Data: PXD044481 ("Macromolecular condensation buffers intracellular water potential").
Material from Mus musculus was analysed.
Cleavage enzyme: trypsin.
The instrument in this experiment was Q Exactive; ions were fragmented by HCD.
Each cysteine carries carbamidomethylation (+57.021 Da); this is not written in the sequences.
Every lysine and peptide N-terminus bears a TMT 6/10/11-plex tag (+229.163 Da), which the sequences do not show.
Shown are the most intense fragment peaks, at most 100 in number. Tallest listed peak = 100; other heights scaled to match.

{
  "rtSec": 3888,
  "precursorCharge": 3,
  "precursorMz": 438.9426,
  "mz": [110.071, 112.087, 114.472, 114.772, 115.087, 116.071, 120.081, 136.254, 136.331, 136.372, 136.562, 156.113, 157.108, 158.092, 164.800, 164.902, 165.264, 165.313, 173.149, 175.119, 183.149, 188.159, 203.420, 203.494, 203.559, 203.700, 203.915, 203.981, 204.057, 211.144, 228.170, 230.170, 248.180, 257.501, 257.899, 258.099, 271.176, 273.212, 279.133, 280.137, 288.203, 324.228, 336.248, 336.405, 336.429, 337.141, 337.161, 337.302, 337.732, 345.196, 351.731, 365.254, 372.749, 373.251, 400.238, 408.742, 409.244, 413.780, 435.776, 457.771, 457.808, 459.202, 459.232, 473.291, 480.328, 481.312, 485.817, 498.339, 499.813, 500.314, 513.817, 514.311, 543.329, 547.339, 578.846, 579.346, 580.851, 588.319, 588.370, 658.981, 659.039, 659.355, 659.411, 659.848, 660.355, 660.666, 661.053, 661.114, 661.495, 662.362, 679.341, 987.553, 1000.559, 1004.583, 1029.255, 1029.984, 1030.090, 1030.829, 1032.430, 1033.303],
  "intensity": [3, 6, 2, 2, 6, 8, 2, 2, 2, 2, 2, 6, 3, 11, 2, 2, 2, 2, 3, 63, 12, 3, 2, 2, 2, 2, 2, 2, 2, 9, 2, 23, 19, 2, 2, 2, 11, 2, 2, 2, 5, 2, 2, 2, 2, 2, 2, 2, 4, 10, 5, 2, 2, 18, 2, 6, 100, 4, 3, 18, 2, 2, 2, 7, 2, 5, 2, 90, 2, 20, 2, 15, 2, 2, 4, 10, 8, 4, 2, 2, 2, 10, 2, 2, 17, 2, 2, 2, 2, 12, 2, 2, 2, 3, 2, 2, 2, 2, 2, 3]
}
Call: DKDPILR
Chance of being right: 0.99
Elemental formula: C53[13C]8H105N13[15N]2O16; Calculated mass: 1313.8073 Da; Precursor mass error: -1.0 ppm; Bond coverage: 6 of 6; Taxon: Mus musculus; Precursor neutral mass: 1313.806 Da; Order not fixed by the main ion series: none
Annotation:
mz,ion
112.09,immonium R-NH3
157.11,y(1)-H2O
158.09,y(1)-NH3
175.12,y(1)
183.15,PI-CO internal
211.14,PI internal
230.17,intact tag
271.18,y(2)-NH3
288.20,y(2)
324.23,PIL internal
345.20,b(1)
351.73,b(2)²⁺
400.24,b(3)-H2O²⁺
409.24,b(3)²⁺
457.77,b(4)²⁺
473.29,KD internal
480.33,y(4)-H2O
481.31,y(4)-NH3
485.82,y(6)²⁺
498.34,y(4)
514.31,b(5)²⁺